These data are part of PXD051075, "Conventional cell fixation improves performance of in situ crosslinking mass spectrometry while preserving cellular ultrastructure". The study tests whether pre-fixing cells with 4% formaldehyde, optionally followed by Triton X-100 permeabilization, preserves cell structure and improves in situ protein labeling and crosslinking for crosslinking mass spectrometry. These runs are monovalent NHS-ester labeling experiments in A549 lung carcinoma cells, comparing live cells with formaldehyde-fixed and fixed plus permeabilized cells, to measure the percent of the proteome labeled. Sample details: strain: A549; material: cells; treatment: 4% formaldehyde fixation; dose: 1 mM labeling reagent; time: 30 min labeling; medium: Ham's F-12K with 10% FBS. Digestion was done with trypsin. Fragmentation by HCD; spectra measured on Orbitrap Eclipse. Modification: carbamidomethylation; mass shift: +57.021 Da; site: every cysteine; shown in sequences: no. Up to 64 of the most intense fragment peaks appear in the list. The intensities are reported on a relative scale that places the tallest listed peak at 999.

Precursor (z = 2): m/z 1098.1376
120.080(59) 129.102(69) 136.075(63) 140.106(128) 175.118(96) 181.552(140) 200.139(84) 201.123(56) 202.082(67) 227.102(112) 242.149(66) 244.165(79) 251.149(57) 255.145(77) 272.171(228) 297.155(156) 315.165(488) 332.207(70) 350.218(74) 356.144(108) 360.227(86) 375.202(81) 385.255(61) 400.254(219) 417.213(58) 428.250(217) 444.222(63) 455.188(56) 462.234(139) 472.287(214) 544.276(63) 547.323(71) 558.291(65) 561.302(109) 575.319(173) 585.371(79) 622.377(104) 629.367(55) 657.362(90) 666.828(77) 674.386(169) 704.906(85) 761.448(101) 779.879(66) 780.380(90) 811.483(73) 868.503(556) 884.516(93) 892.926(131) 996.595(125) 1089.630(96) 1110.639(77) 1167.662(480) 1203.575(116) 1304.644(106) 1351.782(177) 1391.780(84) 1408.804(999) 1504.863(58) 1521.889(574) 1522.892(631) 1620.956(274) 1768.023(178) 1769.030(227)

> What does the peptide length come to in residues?
It has 19 residues.

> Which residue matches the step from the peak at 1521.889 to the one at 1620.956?
Measured gap 99.067 versus residue mass 99.068: a match to valine (V).

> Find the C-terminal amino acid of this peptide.
That is arginine (R).

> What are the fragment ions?
175.118 [y1], 272.171 [y2], 385.255 [y3], 472.287 [y4], 585.371 [y5], 868.503 [y7], 996.595 [y8], 1110.639 [y9], 1167.662 [y10], 1351.782 [y11], 1408.804 [y12], 704.906 [y12²⁺], 1521.889 [y13], 761.448 [y13²⁺], 1620.956 [y14], 1768.023 [y15], 884.516 [y15²⁺], 201.123 [b2], 315.165 [b3], 428.250 [b4], 575.319 [b5], 674.386 [b6], 255.145 [y2-NH3], 1391.780 [y12-NH3], 1504.863 [y13-NH3], 297.155 [b3-H2O], 558.291 [b5-NH3], 657.362 [b6-NH3], 400.254 [a4], 547.323 [a5], 1089.630 [p-NH3²⁺], 202.082 [internal SN], 242.149 [internal GK(+56.03)], 360.227 [internal IFV], 375.202 [internal NIF], 462.234 [internal SNIF], 120.080 [imm. F], 1522.892 [y13 13C], 1769.030 [y15 13C]

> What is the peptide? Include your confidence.
  LSNIFVIGK(+56.03)GNKPWISLPR, high, 90%

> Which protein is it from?
Small ribosomal subunit protein eS4, X isoform (RPS4X, P62701, Homo sapiens), residues 222 to 240.

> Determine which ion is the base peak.
The signal at m/z 1408.804 is annotated y12: the last 12 residues (GKGNKPWISLPR), charge 1+.

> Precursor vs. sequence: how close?
The theoretical m/z is 1098.1386, which gives an error of -0.9 ppm.